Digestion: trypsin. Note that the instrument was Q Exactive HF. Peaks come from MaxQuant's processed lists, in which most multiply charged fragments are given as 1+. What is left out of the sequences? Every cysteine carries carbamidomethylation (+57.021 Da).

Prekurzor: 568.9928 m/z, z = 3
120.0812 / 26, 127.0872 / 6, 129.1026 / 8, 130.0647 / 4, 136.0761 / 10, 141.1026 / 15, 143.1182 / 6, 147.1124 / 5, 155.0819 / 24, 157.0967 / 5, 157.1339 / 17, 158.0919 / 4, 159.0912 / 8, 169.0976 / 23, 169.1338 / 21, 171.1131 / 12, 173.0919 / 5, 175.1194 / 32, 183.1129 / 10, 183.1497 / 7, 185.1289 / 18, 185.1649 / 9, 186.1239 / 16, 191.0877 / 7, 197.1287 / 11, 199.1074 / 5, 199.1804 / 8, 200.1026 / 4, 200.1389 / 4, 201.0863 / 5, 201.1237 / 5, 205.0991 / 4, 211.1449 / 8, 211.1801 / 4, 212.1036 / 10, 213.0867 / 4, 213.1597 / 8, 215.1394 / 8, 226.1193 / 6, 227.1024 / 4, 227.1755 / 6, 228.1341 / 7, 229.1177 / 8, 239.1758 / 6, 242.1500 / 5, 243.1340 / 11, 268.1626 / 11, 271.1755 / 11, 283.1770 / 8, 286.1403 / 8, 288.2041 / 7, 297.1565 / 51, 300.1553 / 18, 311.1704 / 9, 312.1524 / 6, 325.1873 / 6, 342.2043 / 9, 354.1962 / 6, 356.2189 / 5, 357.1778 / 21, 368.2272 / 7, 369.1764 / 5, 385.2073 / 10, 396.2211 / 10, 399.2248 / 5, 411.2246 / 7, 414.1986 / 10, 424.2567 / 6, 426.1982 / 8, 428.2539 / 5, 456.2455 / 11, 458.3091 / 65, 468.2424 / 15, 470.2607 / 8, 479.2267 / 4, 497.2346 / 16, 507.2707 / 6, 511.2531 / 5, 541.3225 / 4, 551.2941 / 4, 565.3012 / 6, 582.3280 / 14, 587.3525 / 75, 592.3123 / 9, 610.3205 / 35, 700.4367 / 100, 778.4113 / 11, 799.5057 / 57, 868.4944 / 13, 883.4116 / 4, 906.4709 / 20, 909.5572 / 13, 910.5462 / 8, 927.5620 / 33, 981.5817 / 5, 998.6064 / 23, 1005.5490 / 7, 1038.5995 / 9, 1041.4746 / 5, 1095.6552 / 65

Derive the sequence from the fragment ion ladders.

Given a precursor m/z of 568.9928 and a charge of 3+, the neutral mass equals 1703.957 Da.

The y series is read from the C-terminus and starts from water plus a proton (19.018):
y1 175.1194: +156.1016 = R
y2 288.2041: +113.0847 = L/I
y4 458.3091: +170.1050 = a gap, perhaps A + V, or G + L/I
y5 587.3525: +129.0434 = E
y6 700.4367: +113.0842 = L/I
y7 799.5057: +99.0690 = V
y8 927.5620: +128.0563 = Q
y9 998.6064: +71.0444 = A
y10 1095.6552: +97.0488 = P
From the last y ion to the whole peptide (MH+): 609.31 = a stretch that the mass alone does not identify

We read the b series from the N-terminus, starting from a proton (1.007):
b2 185.1289: +184.1216 = a gap, perhaps A + L/I
b3 300.1553: +115.0264 = D
b4 357.1778: +57.0225 = G
b5 414.1986: +57.0208 = G
b6 511.2531: +97.0545 = P
b7 610.3205: +99.0674 = V
b9 778.4113: +168.0908 = a gap, perhaps A + P
b10 906.4709: +128.0596 = Q

From these steps alone: (184.1216 Da)DGGPVPAQVLE(170.1050 Da)LR. Each L may be isoleucine.

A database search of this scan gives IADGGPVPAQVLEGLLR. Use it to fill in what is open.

- IA: calculated 184.121, observed 184.1216
- GL: calculated 170.106, observed 170.1050
Calculated mass 1703.957 Da; observed 1703.957 Da.

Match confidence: 99%
Explained peaks: {"700.4367": "y6", "587.3525": "y5", "458.3091": "y4", "1095.6552": "y10", "799.5057": "y7", "297.1565": "internal PAQ", "610.3205": "b7", "927.5620": "y8", "175.1194": "y1", "155.0819": "internal GP", "169.0976": "internal PA", "998.6064": "y9", "357.1778": "b4", "169.1338": "internal PV-CO", "906.4709": "b10", "185.1289": "b2", "300.1553": "b3", "157.1339": "a2", "141.1026": "internal PA-CO", "582.3280": "a7", "909.5572": "y8-H2O", "171.1131": "internal GL", "271.1755": "y2-NH3", "197.1287": "internal PV", "778.4113": "b9", "243.1340": "internal LE", "212.1036": "internal GGP", "414.1986": "b5", "185.1649": "internal VL-CO", "592.3123": "b7-H2O", "311.1704": "internal GGPV", "342.2043": "internal VLE", "910.5462": "y8-NH3", "470.2607": "internal QVLE", "213.1597": "internal VL", "199.1804": "internal LL-CO", "215.1394": "internal LE-CO", "228.1341": "internal QV", "288.2041": "y2", "227.1755": "internal LL", "143.1182": "internal GL-CO", "127.0872": "internal GP-CO", "511.2531": "b6", "399.2248": "internal VLEG", "981.5817": "y9-NH3", "158.0919": "y1-NH3", "200.1389": "internal QV-CO", "200.1026": "internal AQ"}